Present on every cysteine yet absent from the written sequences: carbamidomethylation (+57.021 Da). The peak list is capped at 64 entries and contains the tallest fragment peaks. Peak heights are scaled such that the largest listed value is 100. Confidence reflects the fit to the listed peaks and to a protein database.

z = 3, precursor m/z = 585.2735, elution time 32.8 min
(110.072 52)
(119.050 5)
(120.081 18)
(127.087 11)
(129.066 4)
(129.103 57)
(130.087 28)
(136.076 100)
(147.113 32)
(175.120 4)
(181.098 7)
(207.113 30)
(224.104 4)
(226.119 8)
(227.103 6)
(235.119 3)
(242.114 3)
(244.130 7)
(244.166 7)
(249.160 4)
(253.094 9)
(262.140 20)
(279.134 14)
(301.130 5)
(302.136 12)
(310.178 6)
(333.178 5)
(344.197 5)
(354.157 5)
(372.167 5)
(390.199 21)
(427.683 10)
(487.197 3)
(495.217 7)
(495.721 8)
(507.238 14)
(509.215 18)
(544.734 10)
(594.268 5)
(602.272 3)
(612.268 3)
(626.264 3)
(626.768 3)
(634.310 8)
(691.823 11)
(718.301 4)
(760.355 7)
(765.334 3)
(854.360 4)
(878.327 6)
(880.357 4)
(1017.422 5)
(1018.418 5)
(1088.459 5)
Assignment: AYHDMREANYIGADK, 95%
PTMs: none; Elemental formula: C75H112N22O25S; Calculated mass: 1752.7890 Da; Bond coverage: 9 of 14; Measured neutral mass: 1752.799 Da; Order not shown by the fragments: A1-Y2, M5-N9
Annotated peaks: 147.11 y1; 262.14 y2; 333.18 y3; 390.20 y4; 634.31 y11++; 691.82 y12++; 760.36 y13++; 507.24 y13+++; 372.17 b3; 487.20 b4; 1088.46 b9; 544.73 b9++; 626.26 b10++; 129.10 y1-H2O; 130.09 y1-NH3; 244.13 y2-H2O; 354.16 b3-H2O; 207.11 a2; 129.07 internal GA; 253.09 internal HD; 301.13 internal YH; 110.07 Imm-H; 136.08 Imm-Y; 626.77 b10++ iso1

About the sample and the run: The sample analysed here came from Equus caballus. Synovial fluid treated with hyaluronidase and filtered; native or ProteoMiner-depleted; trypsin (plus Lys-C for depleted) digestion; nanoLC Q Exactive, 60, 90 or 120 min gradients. Sample conditions: material: synovial fluid; extract: ProteoMiner depleted. For digestion, trypsin was used. The instrument was Q Exactive.